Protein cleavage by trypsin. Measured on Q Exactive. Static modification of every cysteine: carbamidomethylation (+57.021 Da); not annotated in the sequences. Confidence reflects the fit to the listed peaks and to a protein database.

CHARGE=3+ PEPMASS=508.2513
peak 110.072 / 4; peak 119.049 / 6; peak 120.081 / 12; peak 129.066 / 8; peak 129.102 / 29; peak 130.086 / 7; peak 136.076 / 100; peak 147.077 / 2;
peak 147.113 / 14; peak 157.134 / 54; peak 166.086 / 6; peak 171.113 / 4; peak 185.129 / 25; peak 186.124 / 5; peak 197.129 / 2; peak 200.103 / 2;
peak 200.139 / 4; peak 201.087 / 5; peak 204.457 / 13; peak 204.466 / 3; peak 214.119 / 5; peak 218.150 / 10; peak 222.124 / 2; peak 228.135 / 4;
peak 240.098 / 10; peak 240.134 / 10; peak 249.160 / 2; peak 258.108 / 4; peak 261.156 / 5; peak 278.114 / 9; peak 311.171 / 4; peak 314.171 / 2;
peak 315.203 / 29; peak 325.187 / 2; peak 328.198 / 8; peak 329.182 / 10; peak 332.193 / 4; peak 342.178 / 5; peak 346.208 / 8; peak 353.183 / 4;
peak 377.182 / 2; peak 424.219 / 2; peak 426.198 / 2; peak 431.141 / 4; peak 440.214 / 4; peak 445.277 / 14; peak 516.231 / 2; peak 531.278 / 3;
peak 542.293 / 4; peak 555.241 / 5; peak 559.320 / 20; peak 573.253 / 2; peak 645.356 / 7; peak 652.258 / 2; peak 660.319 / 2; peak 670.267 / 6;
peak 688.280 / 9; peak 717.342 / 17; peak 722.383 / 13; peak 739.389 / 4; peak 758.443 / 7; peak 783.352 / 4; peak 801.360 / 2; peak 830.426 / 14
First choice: EKAEDDLYNVQAK [confident]
Chemical formula: C65H103N17O25
Error: +0.6 ppm
Explained intensity: 56%
Bond coverage: 9 of 12
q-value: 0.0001
Stretches of unproven order: E1-A3, E4-D5
Peak assignments: 147.113 y(1); 218.150 y(2); 346.208 y(3); 445.277 y(4); 559.320 y(5); 722.383 y(6); 329.182 b(3); 573.253 b(5); 688.280 b(6); 801.360 b(7); 129.102 y(1)-H2O; 130.086 y(1)-NH3; 200.139 y(2)-H2O; 328.198 y(3)-H2O; 542.293 y(5)-NH3; 353.183 y(6)-NH3^2+; 240.134 b(2)-H2O; 311.171 b(3)-H2O; 440.214 b(4)-H2O; 555.241 b(5)-H2O; 670.267 b(6)-H2O; 783.352 b(7)-H2O; 186.124 internal NV-CO; 200.103 internal QA; 201.087 internal AE; 214.119 internal NV; 228.135 internal VQ; 278.114 internal YN; 342.178 internal NVQ; 377.182 internal YNV; 431.141 internal AEDD; 136.076 imm(Y)
Probable second peptide in the scan: AILGETDPAK (2+), giving 185.129 b(2); 315.203 y(3); 531.278 y(5); 660.319 y(6); 717.342 y(7); 830.426 y(8)